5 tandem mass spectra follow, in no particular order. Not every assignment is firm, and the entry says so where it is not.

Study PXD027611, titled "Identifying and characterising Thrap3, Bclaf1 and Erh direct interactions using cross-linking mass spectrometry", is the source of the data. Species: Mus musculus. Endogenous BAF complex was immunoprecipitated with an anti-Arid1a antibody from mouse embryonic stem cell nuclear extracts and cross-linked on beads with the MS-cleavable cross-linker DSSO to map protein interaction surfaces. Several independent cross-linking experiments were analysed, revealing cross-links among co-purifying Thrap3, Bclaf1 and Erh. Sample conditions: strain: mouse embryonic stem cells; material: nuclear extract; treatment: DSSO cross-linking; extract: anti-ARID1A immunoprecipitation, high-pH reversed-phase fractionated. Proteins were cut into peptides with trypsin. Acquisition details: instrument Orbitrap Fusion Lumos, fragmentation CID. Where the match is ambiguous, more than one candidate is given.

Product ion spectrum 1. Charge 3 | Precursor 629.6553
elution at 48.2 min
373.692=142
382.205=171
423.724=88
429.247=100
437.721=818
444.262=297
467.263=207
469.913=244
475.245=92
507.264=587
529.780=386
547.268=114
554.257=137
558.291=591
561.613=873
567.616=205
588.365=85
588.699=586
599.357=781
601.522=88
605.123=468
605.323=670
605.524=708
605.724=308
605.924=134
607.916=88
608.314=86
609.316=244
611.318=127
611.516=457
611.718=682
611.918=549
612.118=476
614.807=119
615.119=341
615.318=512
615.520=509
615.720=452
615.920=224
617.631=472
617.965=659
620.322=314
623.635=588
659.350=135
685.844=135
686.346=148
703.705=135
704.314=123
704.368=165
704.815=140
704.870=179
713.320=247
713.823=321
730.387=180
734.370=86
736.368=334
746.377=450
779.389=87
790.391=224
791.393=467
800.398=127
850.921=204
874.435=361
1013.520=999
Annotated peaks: 659.350 (y6); 730.387 (y7 +A); 1013.520 (y9 +PW); 507.264 (y9^2); 609.316 (b5); 746.377 (b6 +H); 373.692 (b6^2); 874.435 (b7 +Q); 437.721 (b7^2); 614.807 (b10^2 +PWA)
Candidate: RAAFYHQPWAQEAVGR (prob. 0.90)
Chemical formula: C86H123N27O22 | Calculated monoisotopic mass: 1885.9336 Da | Matched intensity: 19%

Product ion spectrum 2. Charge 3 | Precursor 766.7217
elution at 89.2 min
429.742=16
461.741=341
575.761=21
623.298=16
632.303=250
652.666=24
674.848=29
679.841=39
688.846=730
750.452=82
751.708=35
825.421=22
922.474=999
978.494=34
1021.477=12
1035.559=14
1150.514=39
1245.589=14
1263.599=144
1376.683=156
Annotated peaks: 825.421 (y7); 922.474 (y8 +P); 461.741 (y8^2); 1035.559 (y9 +I); 1021.477 (b8); 1150.514 (b9 +E); 1263.599 (b10 +L); 1376.683 (b11 +I); 429.742 (y8-CH4SO^2); 1245.589 (b10-H2O)
Candidate: ELFQEM(ox)NIELIPPYM(ox)IASK (prob. 0.90)
Chemical formula: C104H164N22O32S2 | Calculated monoisotopic mass: 2297.1323 Da | Matched intensity: 58%

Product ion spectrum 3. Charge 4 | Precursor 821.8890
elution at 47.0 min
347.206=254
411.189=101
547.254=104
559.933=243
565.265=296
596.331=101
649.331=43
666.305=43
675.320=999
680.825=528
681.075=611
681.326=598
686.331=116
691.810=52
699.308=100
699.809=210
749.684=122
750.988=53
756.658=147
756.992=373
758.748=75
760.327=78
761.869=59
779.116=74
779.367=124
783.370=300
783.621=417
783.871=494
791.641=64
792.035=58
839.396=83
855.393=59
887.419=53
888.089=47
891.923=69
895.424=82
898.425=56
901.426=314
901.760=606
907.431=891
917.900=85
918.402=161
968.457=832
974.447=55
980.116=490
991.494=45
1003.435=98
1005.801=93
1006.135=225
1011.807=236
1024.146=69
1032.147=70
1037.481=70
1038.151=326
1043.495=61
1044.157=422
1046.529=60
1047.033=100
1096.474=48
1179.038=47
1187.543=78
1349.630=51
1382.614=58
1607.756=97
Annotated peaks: 347.206 (y3 +TAR); 1349.630 (y12); 675.320 (y12^2); 839.396 (y15^2 +RGD); 559.933 (y15^3); 749.684 (y20^3); 907.431 (y24^3); 1011.807 (y27^3 +PTD); 1044.157 (y28^3 +P); 783.370 (y28^4); 565.265 (b6); 1607.756 (b15); 968.457 (b18^2 +RGD); 980.116 (b27^3); 1037.481 (b29^3 +TA); 547.254 (b6-H2O); 411.189 (int. PPTD); 686.331 (int. PPYDRG); 783.621 (y28^4 isotope); 783.871 (y28^4 2nd isotope)
Candidate: GPPPTDPYGRPPPYDRGDYGPPGREMDTAR (prob. 0.90)
Chemical formula: C143H210N42O46S | Calculated monoisotopic mass: 3283.5105 Da | Matched intensity: 51%

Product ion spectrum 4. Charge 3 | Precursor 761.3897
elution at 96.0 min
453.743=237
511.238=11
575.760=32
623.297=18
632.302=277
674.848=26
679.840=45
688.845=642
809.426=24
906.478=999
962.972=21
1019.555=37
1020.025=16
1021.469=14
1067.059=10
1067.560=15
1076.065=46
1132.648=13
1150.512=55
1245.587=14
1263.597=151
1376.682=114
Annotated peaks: 809.426 (y7); 906.478 (y8 +P); 453.743 (y8^2); 1019.555 (y9 +I); 1132.648 (y10 +L); 1021.469 (b8); 1150.512 (b9 +E); 1263.597 (b10 +L); 1376.682 (b11 +I); 1245.587 (b10-H2O)
Candidate: ELFQEM(ox)NIELIPPYMIASK (prob. 0.90)
Chemical formula: C104H164N22O31S2 | Calculated monoisotopic mass: 2281.1374 Da | Matched intensity: 59%

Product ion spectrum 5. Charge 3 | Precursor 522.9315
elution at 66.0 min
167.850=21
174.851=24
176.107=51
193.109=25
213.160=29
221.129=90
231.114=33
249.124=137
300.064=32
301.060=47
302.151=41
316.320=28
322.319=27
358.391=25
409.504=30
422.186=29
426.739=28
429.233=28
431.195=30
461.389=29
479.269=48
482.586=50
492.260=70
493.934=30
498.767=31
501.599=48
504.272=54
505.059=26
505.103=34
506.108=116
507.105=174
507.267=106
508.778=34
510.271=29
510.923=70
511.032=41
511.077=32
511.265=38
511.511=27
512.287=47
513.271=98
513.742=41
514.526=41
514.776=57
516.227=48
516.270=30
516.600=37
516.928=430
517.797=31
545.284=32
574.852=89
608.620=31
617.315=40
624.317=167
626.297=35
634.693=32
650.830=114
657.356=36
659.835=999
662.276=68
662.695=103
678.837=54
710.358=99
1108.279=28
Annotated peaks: 545.284 (y9^2); 624.317 (y11^2 +GT); 659.835 (y12^2 +A); 710.358 (y13^2 +T); 249.124 (b2 +FT); 650.830 (y12-H2O^2); 231.114 (b2-H2O); 302.151 (b3-H2O); 221.129 (a2); 516.928 (precursor-H2O^3)
Candidate: FTAGTFSDHMALLR (prob. 0.70); else none of these (prob. 0.30)